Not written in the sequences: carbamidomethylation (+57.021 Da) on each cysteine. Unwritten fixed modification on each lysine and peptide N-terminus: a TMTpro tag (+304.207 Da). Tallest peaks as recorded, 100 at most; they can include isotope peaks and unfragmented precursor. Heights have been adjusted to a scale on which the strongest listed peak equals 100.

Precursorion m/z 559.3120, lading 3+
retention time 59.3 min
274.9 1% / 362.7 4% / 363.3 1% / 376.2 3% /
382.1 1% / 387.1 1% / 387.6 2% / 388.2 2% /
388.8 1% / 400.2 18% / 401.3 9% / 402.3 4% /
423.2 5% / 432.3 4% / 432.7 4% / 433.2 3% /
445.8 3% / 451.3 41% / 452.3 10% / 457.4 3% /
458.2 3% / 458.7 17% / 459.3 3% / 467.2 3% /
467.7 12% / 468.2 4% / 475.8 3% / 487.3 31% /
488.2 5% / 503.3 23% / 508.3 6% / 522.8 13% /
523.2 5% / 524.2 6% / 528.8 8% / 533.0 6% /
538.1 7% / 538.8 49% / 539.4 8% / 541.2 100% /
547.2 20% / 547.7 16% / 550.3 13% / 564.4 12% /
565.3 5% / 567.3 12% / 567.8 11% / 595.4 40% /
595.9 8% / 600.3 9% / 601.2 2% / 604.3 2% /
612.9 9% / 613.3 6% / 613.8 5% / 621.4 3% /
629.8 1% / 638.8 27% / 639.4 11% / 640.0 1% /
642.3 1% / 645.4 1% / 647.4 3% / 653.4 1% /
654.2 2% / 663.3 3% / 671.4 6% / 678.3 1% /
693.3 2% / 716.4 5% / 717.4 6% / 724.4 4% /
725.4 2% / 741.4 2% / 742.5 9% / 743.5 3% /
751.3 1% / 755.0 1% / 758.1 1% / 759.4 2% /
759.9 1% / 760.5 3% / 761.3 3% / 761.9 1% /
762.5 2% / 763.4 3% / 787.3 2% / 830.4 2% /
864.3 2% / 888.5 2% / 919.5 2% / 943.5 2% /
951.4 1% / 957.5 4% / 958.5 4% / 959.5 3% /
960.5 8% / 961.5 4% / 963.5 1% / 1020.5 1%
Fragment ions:
- 400.2: y3
- 458.7: b7-H2O++
- 467.7: b7++
- 487.3: y4
- 488.2: y4 isotope
- 503.3: b8++
- 538.8: b9++
- 564.4: b3
- 565.3: b3 isotope
- 595.4: b10++
- 600.3: y5
- 601.2: y5 isotope
- 638.8: b11++
- 671.4: y6
- 724.4: y7-H2O
- 742.5: y7
- 743.5: y7 isotope
Ranked matches:
#1 DSGVVTAAALSPQR [0.90]
PTMs: only the fixed ones | Elemental formula: C65[13C]7H123N19[15N]2O24 | Calculated monoisotopic mass: 1674.9225 Da | Precursor error: -5.0 ppm | Intensity explained: 36% | Measured neutral mass: 1674.914 Da

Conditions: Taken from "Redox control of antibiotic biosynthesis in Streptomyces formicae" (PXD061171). The sample material stems from Streptomyces formicae. Recorded for this sample: material: whole-cell biomass; medium: SFM agar; time: 5 days growth. Digestion of the proteins employed trypsin. Data were collected with CID fragmentation on Orbitrap Eclipse. Fragment m/z values are accurate only to about 0.5.